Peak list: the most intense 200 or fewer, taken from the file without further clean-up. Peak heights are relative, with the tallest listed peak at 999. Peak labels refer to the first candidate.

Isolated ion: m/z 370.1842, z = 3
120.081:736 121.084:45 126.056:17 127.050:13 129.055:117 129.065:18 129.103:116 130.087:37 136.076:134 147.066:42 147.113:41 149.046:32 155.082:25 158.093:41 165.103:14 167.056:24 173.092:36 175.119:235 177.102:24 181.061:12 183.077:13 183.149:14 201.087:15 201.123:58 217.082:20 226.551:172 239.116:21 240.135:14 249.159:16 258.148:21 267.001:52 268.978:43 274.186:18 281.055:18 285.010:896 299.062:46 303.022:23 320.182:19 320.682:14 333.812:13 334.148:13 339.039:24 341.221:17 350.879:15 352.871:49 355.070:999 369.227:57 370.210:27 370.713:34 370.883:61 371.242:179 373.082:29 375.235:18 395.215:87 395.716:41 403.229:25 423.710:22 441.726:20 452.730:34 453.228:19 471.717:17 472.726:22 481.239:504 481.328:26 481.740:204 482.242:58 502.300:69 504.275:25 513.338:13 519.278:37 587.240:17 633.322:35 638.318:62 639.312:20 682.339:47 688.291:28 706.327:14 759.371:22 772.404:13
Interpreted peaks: y1 at 175.119, y2 at 274.186, y3 at 375.235, y4 at 504.275, y5 at 633.322, y6++ at 395.215, y7++ at 452.730, y8++ at 481.239, y1-NH3 at 158.093, y6-NH3 at 772.404, y8-NH3++ at 472.726, a2 at 177.102, F immonium at 120.081, F immonium iso1 at 121.084, y6++ iso1 at 395.716, y7++ iso1 at 453.228, y8++ iso1 at 481.740, y8++ iso2 at 482.242
Putative peptide: FGDREETVR - 99%
Theoretical neutral mass: 1107.5309 Da | Error: -0.1 ppm | Explained intensity: 34% | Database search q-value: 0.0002 | Observed mass: 1107.531 Da | Order taken from the database: none

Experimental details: Source species: Fomitopsis pinicola. Proteolysis was carried out with trypsin. MS instrument: Orbitrap Exploris 480.